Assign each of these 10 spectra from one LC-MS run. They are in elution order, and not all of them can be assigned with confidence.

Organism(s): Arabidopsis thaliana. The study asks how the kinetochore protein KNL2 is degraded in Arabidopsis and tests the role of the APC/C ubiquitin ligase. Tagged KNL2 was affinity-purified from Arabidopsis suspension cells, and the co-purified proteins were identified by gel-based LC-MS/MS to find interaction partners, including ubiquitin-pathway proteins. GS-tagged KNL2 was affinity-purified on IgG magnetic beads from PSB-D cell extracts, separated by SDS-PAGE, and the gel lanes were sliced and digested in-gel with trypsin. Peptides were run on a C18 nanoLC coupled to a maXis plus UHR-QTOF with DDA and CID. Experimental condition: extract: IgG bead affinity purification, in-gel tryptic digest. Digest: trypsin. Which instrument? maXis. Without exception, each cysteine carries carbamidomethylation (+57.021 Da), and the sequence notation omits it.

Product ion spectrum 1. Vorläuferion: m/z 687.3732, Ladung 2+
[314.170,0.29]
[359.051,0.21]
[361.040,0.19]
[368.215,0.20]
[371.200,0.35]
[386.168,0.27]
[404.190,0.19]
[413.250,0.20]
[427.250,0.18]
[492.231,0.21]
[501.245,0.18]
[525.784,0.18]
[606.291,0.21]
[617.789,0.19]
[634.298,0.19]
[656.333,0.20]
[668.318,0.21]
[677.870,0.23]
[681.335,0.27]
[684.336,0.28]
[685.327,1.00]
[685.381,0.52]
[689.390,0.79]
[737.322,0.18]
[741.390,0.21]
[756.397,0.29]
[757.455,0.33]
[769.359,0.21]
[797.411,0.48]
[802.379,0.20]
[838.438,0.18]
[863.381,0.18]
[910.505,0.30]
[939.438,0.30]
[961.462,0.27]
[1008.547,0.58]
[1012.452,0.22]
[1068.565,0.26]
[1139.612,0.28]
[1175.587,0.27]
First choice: RVDEPSLLSAASK picked at isotope +1
Reliability: fairly high
Other contenders: none
Calculated monoisotopic mass: 1371.7358 Da
Matched intensity: 22%
Annotation:
- 797.411: b7
- 371.200: b3
- 910.505: b8
- 1139.612: b11
- 684.336: b6
- 1068.565: b10
- 677.870: precursor-H2O 2+
- 656.333: a6
- 525.784: b10-H2O 2+

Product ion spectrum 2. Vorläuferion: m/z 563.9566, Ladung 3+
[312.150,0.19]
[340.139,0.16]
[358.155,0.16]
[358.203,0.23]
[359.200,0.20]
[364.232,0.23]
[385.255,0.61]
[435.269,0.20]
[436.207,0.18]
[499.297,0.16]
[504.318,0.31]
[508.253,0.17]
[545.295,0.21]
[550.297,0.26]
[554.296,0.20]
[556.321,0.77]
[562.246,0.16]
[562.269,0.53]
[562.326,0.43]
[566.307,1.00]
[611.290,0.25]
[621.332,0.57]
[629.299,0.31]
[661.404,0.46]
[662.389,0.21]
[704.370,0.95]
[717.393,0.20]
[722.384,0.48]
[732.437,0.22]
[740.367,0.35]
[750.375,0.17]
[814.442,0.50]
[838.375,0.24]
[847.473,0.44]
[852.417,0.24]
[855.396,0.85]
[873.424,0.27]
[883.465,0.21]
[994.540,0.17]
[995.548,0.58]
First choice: ILHADATLDS(-h2o)DGNPIR
Reliability: low
Other contenders: ILHADATLDSD(-h2o)GNPIR, very low
Annotation, taking the likeliest candidate:
- 704.370: b7-H2O
- 855.396: y8
- 556.321: y5
- 385.255: y3
- 621.332: b6
- 562.269: y11-NH3 2+
- 722.384: b7
- 740.367: y7
- 550.297: b5
- 838.375: y8-NH3
- 364.232: b3
- 435.269: b4
- 499.297: y4

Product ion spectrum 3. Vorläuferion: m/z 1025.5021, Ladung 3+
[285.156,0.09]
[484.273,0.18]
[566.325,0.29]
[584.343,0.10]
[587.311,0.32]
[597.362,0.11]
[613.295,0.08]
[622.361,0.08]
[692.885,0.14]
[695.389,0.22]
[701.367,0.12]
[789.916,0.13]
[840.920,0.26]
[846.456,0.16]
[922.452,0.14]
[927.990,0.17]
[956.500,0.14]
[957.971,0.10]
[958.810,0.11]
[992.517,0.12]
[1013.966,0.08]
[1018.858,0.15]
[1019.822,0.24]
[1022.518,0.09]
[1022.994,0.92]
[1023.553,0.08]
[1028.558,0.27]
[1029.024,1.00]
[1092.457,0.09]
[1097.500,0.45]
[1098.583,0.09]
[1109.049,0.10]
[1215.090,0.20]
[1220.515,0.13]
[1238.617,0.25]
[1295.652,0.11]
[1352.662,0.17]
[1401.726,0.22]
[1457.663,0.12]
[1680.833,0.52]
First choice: LGHILKPGDQALGYDIYGANVNDNEMEK
Reliability: fairly high
Other contenders: none
Calculated monoisotopic mass: 3073.4815 Da
Matched intensity: 15%
Annotation:
- 1019.822: precursor-NH3 3+
- 927.990: b17 2+
- 846.456: b16 2+
- 956.500: b18 2+
- 789.916: b15 2+
- 1220.515: y11
- 1092.457: y9
- 1098.583: b21 2+
- 622.361: b12 2+

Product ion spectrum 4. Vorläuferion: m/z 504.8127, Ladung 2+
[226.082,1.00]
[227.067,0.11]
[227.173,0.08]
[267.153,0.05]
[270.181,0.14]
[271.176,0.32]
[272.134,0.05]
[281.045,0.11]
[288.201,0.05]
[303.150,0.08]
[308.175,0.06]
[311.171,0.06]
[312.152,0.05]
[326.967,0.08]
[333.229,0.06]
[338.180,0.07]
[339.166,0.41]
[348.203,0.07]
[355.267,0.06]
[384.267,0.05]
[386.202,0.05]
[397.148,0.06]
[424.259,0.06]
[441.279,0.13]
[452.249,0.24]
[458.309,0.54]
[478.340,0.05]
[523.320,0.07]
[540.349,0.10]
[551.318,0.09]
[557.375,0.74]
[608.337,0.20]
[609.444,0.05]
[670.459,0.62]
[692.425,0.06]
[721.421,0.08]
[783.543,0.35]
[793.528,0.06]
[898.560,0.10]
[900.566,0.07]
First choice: QD(-h2o)ILVGLLR
Reliability: fairly high
Other contenders: none
Calculated monoisotopic mass: 1007.6128 Da
Matched intensity: 78%
Annotation:
- 226.082: b2
- 557.375: y5
- 670.459: y6
- 458.309: y4
- 339.166: b3
- 783.543: y7
- 271.176: y2-NH3
- 452.249: b4
- 608.337: b6
- 270.181: int LVG
- 441.279: y4-NH3
- 540.349: y5-NH3
- 551.318: b5
- 227.173: int IL
- 721.421: b7
- 523.320: a5
- 311.171: a3
- 288.201: y2

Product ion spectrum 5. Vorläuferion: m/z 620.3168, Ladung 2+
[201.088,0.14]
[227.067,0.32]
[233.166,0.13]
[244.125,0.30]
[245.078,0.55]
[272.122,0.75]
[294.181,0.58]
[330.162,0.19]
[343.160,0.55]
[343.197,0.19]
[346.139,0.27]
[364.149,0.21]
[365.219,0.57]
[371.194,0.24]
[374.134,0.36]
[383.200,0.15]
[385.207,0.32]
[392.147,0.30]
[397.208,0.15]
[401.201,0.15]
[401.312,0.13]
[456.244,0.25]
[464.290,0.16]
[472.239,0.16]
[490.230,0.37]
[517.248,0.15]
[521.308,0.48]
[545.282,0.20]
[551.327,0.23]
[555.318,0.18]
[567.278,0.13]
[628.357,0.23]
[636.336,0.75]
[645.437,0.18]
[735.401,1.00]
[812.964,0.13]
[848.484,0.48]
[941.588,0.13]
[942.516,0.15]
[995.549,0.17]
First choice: (ac)-DSFLVDGVAFK
Reliability: fairly high
Other contenders: none
Calculated monoisotopic mass: 1238.6183 Da
Matched intensity: 64%
Annotation:
- 735.401: y7
- 272.122: int VDG
- 636.336: y6
- 294.181: y2
- 365.219: y3
- 245.078: b2
- 343.160: int DGVA
- 848.484: y8
- 521.308: y5
- 374.134: b3-H2O
- 385.207: int LVDG
- 227.067: b2-H2O
- 392.147: b3
- 371.194: int VDGV
- 364.149: a3
- 995.549: y9
- 464.290: y4

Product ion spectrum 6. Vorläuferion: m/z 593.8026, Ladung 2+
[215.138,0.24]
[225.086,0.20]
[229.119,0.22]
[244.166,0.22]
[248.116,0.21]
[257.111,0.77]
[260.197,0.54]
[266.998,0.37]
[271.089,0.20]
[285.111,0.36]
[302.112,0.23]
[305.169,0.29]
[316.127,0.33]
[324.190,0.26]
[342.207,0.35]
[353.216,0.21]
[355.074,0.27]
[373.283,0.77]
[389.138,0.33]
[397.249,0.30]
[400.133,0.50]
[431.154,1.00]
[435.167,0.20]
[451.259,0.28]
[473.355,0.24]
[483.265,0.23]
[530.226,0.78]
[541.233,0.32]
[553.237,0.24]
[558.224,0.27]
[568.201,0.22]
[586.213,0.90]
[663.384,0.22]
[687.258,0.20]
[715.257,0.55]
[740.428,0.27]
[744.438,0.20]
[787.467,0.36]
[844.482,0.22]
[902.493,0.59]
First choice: (+26)-EEDWEVLLK
Reliability: fairly high
Other contenders: none
Calculated monoisotopic mass: 1185.5918 Da
Matched intensity: 52%
Annotation:
- 431.154: int EDW
- 586.213: b4
- 530.226: int DWEV
- 373.283: y3
- 257.111: a2
- 902.493: y7
- 715.257: b5
- 260.197: y2
- 400.133: b3
- 787.467: y6
- 285.111: b2
- 568.201: b4-H2O
- 687.258: a5

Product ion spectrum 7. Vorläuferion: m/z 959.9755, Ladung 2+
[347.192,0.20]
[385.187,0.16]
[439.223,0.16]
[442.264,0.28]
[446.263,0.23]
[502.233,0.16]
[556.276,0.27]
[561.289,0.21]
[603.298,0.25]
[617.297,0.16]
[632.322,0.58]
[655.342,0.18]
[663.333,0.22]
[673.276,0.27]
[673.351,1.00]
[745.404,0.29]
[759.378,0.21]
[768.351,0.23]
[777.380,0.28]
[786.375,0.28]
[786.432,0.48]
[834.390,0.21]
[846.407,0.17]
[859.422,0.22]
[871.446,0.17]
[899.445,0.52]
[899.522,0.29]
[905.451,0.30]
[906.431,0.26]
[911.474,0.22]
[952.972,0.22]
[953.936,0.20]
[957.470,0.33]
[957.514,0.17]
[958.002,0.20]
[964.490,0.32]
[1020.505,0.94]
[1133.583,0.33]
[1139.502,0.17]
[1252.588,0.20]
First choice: ISAGNDDLIGSMIADAIDK
Reliability: fairly high
Other contenders: none
Calculated monoisotopic mass: 1917.9354 Da
Matched intensity: 38%
Annotation:
- 1020.505: y10
- 632.322: y6
- 899.445: b9
- 1133.583: y11
- 745.404: y7
- 786.375: b8
- 673.276: b7
- 446.263: y4
- 768.351: b8-H2O
- 859.422: y8-NH3
- 561.289: y5
- 871.446: a9
- 502.233: y10-NH3 2+

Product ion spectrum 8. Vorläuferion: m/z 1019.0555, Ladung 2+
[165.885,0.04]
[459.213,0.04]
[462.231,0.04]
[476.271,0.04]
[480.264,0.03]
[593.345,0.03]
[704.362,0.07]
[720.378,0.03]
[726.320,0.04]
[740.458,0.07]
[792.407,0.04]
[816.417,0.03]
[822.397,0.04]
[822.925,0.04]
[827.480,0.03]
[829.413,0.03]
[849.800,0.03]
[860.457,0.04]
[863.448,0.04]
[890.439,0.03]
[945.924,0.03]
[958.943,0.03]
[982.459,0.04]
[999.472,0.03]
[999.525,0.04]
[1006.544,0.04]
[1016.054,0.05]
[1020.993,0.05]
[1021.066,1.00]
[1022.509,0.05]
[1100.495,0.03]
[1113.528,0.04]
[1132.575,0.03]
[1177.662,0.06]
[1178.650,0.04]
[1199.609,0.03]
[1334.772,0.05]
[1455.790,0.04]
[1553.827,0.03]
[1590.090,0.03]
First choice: IIEQGYGVGDVISLLWFK
Reliability: medium
Other contenders: none
Annotation:
- 704.362: b6
- 1177.662: y10
- 860.457: b8
- 480.264: y3
- 1553.827: y14
- 593.345: y4

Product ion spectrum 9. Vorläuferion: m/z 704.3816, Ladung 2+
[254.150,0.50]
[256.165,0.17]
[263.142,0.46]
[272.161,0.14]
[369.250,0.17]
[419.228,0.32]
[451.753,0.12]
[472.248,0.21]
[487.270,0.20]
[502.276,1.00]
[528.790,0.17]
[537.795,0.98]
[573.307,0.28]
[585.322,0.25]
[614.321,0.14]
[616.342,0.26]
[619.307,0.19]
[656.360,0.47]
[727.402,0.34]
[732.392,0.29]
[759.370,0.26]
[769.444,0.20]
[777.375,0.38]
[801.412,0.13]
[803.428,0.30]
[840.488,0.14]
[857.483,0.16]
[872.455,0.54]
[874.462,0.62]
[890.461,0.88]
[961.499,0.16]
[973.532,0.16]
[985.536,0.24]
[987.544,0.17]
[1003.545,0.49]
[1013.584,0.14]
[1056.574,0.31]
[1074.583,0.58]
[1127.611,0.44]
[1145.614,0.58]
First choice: ATVFATDAILAALM
Reliability: high
Other contenders: none
Calculated monoisotopic mass: 1406.7479 Da
Matched intensity: 50%
Annotation:
- 890.461: b9
- 1145.614: b12
- 1074.583: b11
- 872.455: b9-H2O
- 254.150: b3-H2O
- 1003.545: b10
- 263.142: y2
- 1127.611: b12-H2O
- 777.375: b8
- 419.228: b4
- 1056.574: b11-H2O
- 573.307: b6-H2O
- 759.370: b8-H2O
- 985.536: b10-H2O
- 369.250: int AILA
- 256.165: int LAA
- 272.161: b3

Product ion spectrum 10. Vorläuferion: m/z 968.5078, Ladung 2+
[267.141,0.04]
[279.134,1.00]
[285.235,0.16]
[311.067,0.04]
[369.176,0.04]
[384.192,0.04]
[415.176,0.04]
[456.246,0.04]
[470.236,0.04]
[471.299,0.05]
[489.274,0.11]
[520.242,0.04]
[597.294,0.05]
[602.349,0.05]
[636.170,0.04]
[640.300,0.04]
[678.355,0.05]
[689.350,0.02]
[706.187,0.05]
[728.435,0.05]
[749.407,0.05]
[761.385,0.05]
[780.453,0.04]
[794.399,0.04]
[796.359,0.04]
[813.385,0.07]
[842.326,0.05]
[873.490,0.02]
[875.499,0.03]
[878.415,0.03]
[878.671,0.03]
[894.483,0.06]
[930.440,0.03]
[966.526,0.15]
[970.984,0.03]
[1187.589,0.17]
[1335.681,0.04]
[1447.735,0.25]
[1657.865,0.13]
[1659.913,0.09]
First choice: VSPGDVVEFSGIFLPIPY
Reliability: fairly high
Other contenders: none
Calculated monoisotopic mass: 1935.0030 Da
Matched intensity: 54%
Annotation:
- 279.134: y2
- 1447.735: b14
- 1187.589: b12
- 1657.865: b16
- 489.274: y4
- 749.407: y6
- 602.349: y5
- 369.176: int PGDV
- 930.440: b9